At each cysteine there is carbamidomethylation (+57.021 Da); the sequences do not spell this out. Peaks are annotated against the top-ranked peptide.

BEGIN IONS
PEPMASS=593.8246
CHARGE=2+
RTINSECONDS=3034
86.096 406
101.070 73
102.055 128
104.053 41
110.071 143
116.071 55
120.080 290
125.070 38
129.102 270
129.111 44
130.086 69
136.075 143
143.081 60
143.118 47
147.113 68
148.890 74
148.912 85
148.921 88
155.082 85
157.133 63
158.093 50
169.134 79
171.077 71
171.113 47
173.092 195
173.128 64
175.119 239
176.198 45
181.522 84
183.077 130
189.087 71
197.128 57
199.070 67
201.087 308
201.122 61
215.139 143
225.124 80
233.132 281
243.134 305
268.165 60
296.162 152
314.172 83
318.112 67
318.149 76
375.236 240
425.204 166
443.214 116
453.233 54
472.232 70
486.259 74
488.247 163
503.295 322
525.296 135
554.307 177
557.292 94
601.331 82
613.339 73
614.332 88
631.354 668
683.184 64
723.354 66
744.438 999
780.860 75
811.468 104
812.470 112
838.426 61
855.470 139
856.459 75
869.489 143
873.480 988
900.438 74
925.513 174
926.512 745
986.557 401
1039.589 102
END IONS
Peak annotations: 175.119 is y1 +R, 375.236 is y3 +SL, 503.295 is y4 +Q, 631.354 is y5 +Q, 744.438 is y6 +L, 873.480 is y7 +E, 986.557 is y8 +L, 201.087 is b2 +EA, 314.172 is b3 +L, 443.214 is b4 +E, 158.093 is y1-NH3, 613.339 is y5-H2O, 614.332 is y5-NH3, 855.470 is y7-H2O, 856.459 is y7-NH3, 1039.589 is y9-H2O, 183.077 is b2-H2O, 296.162 is b3-H2O, 425.204 is b4-H2O, 102.055 is a1, 173.092 is a2, 173.128 is int SL-CO, 201.122 is int SL, 215.139 is int LE-CO, 225.124 is int LE-H2O, 243.134 is int LE, 86.096 is immonium L/I, 101.070 is immonium Q
Ranking:
* EALELQQSLR - 0.99
PTMs: none
Calculated monoisotopic mass: 1185.6354 Da
Mass error: -0.6 ppm
Share of listed intensity explained: 57%
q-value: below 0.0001
Protein: Uncharacterized protein (TGME49_226990, S8EXS4)
Taxon: Toxoplasma gondii
Measured neutral mass: 1185.635 Da

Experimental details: Species of origin: Toxoplasma gondii ME49. Sample conditions: strain: ME49; extract: in-gel tryptic digest. The protease used was trypsin. For these measurements the instrument was Orbitrap Eclipse.